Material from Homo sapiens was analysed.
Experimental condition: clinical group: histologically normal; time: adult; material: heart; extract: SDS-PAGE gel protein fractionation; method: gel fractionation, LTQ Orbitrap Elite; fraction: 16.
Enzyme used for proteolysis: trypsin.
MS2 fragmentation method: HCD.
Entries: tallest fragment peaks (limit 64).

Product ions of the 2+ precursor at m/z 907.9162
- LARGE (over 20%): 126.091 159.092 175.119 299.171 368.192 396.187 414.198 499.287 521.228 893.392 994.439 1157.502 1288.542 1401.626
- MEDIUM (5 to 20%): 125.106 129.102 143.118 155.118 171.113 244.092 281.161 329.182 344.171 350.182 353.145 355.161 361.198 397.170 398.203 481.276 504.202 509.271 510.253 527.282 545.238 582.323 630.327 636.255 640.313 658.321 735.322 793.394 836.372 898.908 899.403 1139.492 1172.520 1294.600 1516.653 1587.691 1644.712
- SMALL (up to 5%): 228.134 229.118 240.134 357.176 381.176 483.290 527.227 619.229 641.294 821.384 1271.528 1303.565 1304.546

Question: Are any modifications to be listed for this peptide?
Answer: Yes, acetylation on the N-terminus and carbamidomethylation on C13.

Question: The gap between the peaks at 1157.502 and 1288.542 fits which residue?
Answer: gap=131.040; residue=methionine (M); residue mass=131.040

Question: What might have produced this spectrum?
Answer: (+42.01)-KGADIMYTGTVDC(+57.02)WR
Estimated confidence: 0.99

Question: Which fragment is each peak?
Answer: y1 175.119, y2 361.198, y3 521.228, y4 636.255, y5 735.322, y6 836.372, y7 893.392, y8 994.439, y9 1157.502, y10 1288.542, y11 1401.626, y12 1516.653, y13 1587.691, y14 1644.712, b1 171.113, b2 228.134, b3 299.171, b4 414.198, b5 527.282, b6 658.321, b7 821.384, b12 1294.600, y2-NH3 344.171, y3-NH3 504.202, y4-NH3 619.229, y9-H2O 1139.492, b3-H2O 281.161, b4-H2O 396.187, b4-NH3 397.170, b5-H2O 509.271, b5-NH3 510.253, b6-H2O 640.313, b6-NH3 641.294, a1 143.118, a5 499.287, a6 630.327, a7 793.394, parent-H2O²⁺ 898.908, parent-NH3²⁺ 899.403, internal-DI 229.118, internal-GAD 244.092, internal-GADI 357.176, W immonium 159.092

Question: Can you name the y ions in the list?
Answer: y1, y2, y3, y4, y5, y6, y7, y8, y9, y10, y11, y12, y13 and y14.